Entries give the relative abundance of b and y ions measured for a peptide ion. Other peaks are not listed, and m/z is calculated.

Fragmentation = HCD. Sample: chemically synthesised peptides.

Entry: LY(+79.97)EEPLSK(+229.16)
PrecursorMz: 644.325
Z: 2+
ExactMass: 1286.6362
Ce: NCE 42
peak_mz: [337.226, 357.121, 376.276, 463.308, 486.164, 576.392, 615.206, 673.445, 802.487, 931.530, 1174.559]
i: [40, 979, 400, 789, 350, 260, 20, 999, 60, 50, 10]
ion: ["y4(2+)", "b2", "y1", "y2", "b3", "y3", "b4", "y4", "y5", "y6", "y7"]

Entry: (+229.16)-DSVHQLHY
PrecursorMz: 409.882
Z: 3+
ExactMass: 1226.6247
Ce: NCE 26
peak_mz: [182.081, 319.140, 334.682, 345.197, 349.174, 398.711, 432.224, 442.225, 455.253, 523.783, 531.298, 560.283, 668.357, 697.342, 796.410, 909.499]
i: [390, 250, 210, 150, 300, 999, 609, 30, 420, 270, 859, 190, 260, 160, 180, 320]
ion: ["y1", "y2", "b4(2+)", "b1", "y5(2+)", "b5(2+)", "y3", "y7(2+)", "b6(2+)", "b7(2+)", "b3", "y4", "b4", "y5", "y6", "b6"]

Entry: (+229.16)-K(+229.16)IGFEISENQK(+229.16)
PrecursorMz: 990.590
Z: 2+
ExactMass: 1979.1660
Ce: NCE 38
peak_mz: [376.276, 504.334, 587.428, 617.384, 618.377, 700.512, 747.420, 757.534, 834.452, 904.602, 947.536, 1033.645, 1076.578, 1146.729, 1233.761, 1280.668, 1362.803, 1393.752, 1476.846]
i: [619, 210, 999, 50, 300, 240, 80, 110, 300, 140, 160, 330, 70, 140, 130, 220, 80, 210, 140]
ion: ["y1", "y2", "b1", "b7(2+)", "y3", "b2", "y4", "b3", "y5", "b4", "y6", "b5", "y7", "b6", "b7", "y9", "b8", "y10", "b9"]

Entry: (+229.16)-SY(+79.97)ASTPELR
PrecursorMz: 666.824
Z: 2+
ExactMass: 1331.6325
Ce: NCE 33
peak_mz: [175.119, 288.203, 317.202, 417.246, 514.298, 560.232, 615.346, 631.269, 702.378, 718.301, 819.349, 916.401, 1016.445, 1045.444, 1158.528]
i: [999, 879, 130, 20, 609, 60, 100, 160, 80, 120, 320, 20, 80, 490, 260]
ion: ["y1", "y2", "b1", "y3", "y4", "b2", "y5", "b3", "y6", "b4", "b5", "b6", "y8", "b7", "b8"]

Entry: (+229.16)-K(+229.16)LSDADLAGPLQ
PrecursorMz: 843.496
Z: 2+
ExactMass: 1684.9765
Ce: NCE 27
peak_mz: [147.076, 260.160, 357.213, 414.235, 485.272, 544.821, 598.356, 601.363, 636.882, 665.393, 700.512, 713.919, 770.461, 784.420, 902.571, 973.608, 1088.635, 1201.719, 1272.756, 1329.778]
i: [50, 40, 340, 220, 60, 589, 50, 340, 719, 899, 20, 360, 999, 10, 110, 30, 180, 170, 350, 260]
ion: ["y1", "y2", "y3", "y4", "y5", "b6(2+)", "y6", "b7(2+)", "b8(2+)", "b9(2+)", "b2", "b10(2+)", "b11(2+)", "y8", "b4", "b5", "b6", "b7", "b8", "b9"]

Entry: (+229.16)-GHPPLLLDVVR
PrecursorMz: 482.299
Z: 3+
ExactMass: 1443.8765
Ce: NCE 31
peak_mz: [175.119, 212.629, 261.155, 274.187, 287.192, 309.682, 366.224, 373.256, 422.766, 424.251, 462.797, 479.308, 488.283, 511.324, 521.303, 536.821, 586.355, 601.367, 714.451, 827.535, 924.588, 1021.640]
i: [80, 40, 130, 20, 100, 30, 270, 150, 130, 999, 160, 20, 140, 629, 20, 100, 10, 260, 300, 150, 280, 30]
ion: ["y1", "b2(2+)", "b3(2+)", "y2", "b1", "b4(2+)", "b5(2+)", "y3", "b6(2+)", "b2", "y8(2+)", "b7(2+)", "y4", "y9(2+)", "b3", "b8(2+)", "b9(2+)", "y5", "y6", "y7", "y8", "y9"]

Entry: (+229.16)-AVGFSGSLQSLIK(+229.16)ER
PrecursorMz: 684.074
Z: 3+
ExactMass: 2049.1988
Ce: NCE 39
peak_mz: [175.119, 301.207, 304.162, 331.213, 387.755, 400.276, 444.297, 457.297, 487.813, 551.843, 604.366, 608.385, 651.901, 661.419, 680.411, 691.398, 723.927, 748.419, 774.503, 797.462, 825.972, 835.451, 874.030, 875.507, 887.588, 938.551, 948.535, 974.620, 1076.594, 1102.678, 1163.626, 1215.762, 1276.710, 1302.794, 1359.816, 1446.848]
i: [999, 959, 140, 50, 120, 480, 90, 370, 160, 150, 370, 120, 80, 200, 110, 200, 160, 290, 190, 120, 390, 559, 60, 320, 100, 270, 819, 270, 50, 120, 50, 50, 30, 20, 50, 40]
ion: ["y1", "b1", "y2", "y3(2+)", "y4(2+)", "b2", "y5(2+)", "b3", "y6(2+)", "y7(2+)", "b4", "y8(2+)", "y9(2+)", "y3", "y10(2+)", "b5", "y11(2+)", "b6", "y4", "y12(2+)", "y13(2+)", "b7", "b13(2+)", "y14(2+)", "y5", "b14(2+)", "b8", "y6", "b9", "y7", "b10", "y8", "b11", "y9", "y10", "y11"]